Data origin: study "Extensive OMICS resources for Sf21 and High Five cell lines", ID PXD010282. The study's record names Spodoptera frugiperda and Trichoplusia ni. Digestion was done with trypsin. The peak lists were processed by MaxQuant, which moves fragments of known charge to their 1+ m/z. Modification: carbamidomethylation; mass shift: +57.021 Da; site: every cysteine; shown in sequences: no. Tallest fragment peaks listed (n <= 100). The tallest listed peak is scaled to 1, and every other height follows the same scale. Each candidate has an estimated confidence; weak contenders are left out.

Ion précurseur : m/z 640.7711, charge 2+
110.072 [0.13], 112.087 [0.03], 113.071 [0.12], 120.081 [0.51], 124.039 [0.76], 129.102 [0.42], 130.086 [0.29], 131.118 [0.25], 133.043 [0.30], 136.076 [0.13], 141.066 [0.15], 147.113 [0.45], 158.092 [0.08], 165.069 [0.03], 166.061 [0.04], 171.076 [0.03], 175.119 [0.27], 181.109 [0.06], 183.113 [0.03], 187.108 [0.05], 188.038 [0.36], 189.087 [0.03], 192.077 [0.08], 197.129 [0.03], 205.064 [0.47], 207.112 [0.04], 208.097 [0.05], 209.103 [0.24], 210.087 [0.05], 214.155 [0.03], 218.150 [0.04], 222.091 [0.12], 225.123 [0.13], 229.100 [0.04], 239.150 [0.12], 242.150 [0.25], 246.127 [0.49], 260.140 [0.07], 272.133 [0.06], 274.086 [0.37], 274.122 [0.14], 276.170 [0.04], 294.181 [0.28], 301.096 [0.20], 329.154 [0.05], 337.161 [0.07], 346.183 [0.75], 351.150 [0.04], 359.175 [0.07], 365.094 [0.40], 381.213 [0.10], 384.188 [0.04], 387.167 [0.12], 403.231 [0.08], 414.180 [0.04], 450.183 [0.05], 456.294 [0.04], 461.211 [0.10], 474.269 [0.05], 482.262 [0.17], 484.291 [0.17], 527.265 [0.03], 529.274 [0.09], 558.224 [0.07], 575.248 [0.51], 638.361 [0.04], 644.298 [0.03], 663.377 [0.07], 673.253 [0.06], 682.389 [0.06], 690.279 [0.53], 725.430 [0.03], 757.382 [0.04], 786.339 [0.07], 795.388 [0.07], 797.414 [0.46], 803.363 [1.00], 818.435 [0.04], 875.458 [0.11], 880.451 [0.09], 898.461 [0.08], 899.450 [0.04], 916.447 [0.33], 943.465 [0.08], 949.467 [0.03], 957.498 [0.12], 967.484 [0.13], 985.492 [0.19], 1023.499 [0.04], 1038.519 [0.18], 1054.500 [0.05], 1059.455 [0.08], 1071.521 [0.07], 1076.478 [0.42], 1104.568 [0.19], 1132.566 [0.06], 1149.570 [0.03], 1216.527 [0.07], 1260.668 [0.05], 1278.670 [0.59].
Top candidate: GM[Oxidation]CILDNDGNR
Probability correct: 99%
Elemental formula: C48H81N17O20S2; Mass error: -0.7 ppm; Share of listed intensity explained: 36%; Bond coverage: 8 of 10; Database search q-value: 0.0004
Fragment assignments:
112.087,R-17 immonium
133.043,C(cam) immonium
141.066,b_2-64
158.092,y_1-17
175.119,y_1
205.064,b_2
272.133,y_2-17
301.096,b_3-64
329.154,y_3-17
346.183,y_3
365.094,b_3
414.180,b_4-64
461.211,y_4
527.265,b_5-64
558.224,y_5-17
575.248,y_5
673.253,y_6-17
690.279,y_6
786.339,y_7-17
803.363,y_7
916.447,y_8
1059.455,y_9-17
1076.478,y_9